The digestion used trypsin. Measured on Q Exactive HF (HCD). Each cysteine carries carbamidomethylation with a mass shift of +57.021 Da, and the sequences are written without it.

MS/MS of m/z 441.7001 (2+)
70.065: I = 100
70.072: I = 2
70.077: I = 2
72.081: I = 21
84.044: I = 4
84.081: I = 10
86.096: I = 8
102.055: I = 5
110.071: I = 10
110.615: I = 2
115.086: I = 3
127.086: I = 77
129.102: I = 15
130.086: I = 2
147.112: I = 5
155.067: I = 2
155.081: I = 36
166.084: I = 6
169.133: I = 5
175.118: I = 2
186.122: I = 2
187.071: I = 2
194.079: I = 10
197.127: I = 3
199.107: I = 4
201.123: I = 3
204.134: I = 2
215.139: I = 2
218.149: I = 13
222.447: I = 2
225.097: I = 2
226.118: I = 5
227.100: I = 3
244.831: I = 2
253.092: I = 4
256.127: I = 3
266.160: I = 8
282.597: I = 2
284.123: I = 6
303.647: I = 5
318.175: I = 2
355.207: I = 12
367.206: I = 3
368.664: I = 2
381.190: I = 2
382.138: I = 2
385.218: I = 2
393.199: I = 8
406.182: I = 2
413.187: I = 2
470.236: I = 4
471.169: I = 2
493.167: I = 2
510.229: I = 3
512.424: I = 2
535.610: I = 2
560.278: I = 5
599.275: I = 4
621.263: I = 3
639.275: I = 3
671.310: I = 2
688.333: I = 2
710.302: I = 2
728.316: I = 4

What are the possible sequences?
GPEEDHKA (confidence 0.99)

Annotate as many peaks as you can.
70.07 imm(P)
84.04 imm(E-18)
84.08 imm(K-17)
102.06 imm(E)
110.07 imm(H)
127.09 a2
155.08 b2
199.11 int. PE-28
201.12 y2-17
218.15 y2
225.10 int. DH-28
227.10 int. PE
253.09 int. DH
256.13 a3
266.16 int. HK
284.12 b3
355.21 y3
381.19 int. DHK
413.19 y7^2+
470.24 y4
471.17 int. PEED
510.23 int. EDHK
599.28 y5
710.30 y6-18
728.32 y6

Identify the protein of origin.
Ubiquinol-cytochrome c reductase complex assembly factor 2 (UQCC2, Q9BRT2, Homo sapiens), residues 119 to 126.

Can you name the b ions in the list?
b2 and b3.

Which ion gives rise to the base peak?
m/z: 70.065 | Ion: imm(P) | Description: the immonium ion of proline